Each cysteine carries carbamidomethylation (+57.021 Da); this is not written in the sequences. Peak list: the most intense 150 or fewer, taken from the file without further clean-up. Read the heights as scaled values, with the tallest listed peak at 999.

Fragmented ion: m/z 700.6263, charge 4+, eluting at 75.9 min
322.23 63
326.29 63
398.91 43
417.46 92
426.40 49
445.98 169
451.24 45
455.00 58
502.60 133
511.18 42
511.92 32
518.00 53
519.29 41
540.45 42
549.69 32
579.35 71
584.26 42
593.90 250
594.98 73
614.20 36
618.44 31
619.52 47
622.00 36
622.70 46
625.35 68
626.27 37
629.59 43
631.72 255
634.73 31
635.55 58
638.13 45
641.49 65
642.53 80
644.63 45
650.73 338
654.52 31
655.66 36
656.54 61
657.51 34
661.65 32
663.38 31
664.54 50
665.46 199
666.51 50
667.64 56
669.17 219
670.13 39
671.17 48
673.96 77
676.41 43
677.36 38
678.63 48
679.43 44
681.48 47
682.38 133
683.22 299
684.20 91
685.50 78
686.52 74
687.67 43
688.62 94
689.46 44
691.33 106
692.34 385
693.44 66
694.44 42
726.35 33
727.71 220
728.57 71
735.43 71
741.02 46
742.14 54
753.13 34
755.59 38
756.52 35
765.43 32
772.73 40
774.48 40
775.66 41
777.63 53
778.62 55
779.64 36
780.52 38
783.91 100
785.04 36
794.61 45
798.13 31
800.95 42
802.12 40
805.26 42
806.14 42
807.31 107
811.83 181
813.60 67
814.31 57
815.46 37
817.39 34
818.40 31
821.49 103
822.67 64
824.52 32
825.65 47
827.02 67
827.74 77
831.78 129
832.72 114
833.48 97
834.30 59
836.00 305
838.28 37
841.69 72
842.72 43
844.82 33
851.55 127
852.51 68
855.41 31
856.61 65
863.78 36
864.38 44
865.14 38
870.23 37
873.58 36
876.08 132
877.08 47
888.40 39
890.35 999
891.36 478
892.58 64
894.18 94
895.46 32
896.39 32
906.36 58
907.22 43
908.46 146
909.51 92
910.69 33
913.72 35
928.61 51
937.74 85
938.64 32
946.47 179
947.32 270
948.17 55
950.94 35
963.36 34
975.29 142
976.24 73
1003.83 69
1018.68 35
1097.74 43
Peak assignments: 322.23 [y2], 451.24 [y3], 579.35 [y4], 851.55 [y7], 908.46 [y8], 692.34 [b12 2+], 727.71 [b13 2+], 890.35 [b16 2+], 593.90 [b16 3+], 946.47 [b17 2+], 631.72 [b17 3+], 975.29 [b18 2+], 650.73 [b18 3+], 783.91 [b22 3+], 876.08 [b24 3+], 937.74 [b17-H2O 2+], 852.51 [y7 M+1], 909.51 [y8 M+1]
Best candidate: TNKPSRLPFLDIAPLDIGGTNQEFR, probability 99%
Intensity explained: 30%
Bond coverage: 9 of 24
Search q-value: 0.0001

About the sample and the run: The sample derives from Rattus norvegicus. Recorded for this sample: material: neonatal rat cardiomyocytes, membrane protein fraction. The peptides come from proteins digested with trypsin. Which instrument? Orbitrap Fusion Lumos. MS2 resolution: low (0.5 m/z tolerance).